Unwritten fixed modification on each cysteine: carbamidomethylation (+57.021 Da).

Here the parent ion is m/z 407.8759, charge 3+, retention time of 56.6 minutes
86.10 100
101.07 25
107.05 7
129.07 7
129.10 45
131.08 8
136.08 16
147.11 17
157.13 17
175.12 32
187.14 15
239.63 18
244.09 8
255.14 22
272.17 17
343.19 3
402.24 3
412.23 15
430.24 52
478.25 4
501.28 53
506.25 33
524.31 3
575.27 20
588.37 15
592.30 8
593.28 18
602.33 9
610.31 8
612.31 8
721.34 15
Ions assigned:
101.07  immonium Q
129.07  int. AG
136.08  immonium Y
175.12  y1
255.14  y2-NH3
272.17  y2
343.19  b2
412.23  y4-H2O
430.24  y4
478.25  a3
501.28  y5
506.25  b3
575.27  b4-H2O
593.28  b4
612.31  y6-NH3
721.34  b5
Potential peptides:
#1 RWYSQAGTPR, probability 99%
Molecular formula: C54H80N18O15 | Monoisotopic mass: 1220.6051 Da | Share of listed intensity explained: 55% | Bonds covered: 7 of 9 | Species: Pseudomonas putida | Observed mass: 1220.606 Da

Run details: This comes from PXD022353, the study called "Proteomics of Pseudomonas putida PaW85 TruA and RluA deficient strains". Sample: Pseudomonas putida KT2440. Sample details: strain: PaW85 (KT2440 isogenic); material: whole cells; genotype: rluA deletion; medium: M9 glucose + casamino acids; time: mid-log phase. Protein digestion was performed with trypsin. Recorded on LTQ Orbitrap XL.